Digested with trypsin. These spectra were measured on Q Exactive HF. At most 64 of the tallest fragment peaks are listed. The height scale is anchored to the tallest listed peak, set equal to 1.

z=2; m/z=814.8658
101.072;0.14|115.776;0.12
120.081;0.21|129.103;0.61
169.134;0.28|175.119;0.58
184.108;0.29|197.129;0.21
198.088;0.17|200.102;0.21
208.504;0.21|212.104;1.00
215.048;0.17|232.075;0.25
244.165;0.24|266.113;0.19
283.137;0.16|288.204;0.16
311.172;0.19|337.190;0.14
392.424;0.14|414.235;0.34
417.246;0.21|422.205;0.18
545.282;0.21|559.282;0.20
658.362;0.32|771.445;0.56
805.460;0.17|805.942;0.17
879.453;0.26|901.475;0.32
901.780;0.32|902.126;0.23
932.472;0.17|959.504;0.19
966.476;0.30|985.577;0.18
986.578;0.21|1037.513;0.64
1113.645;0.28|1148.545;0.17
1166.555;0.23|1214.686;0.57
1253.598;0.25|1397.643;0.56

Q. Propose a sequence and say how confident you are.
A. AC[Carbamidomethyl]GSSEASAYLDELR
Estimated confidence: 0.99

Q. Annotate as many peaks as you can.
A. y9 at 1037.513, y1 at 175.119, y13 at 1397.643, y8 at 966.476, y7 at 879.453, b2 at 232.075, y11 at 1253.598, y10 at 1166.555, y3 at 417.246, y10-H2O at 1148.545, y2 at 288.204

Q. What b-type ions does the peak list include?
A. b2.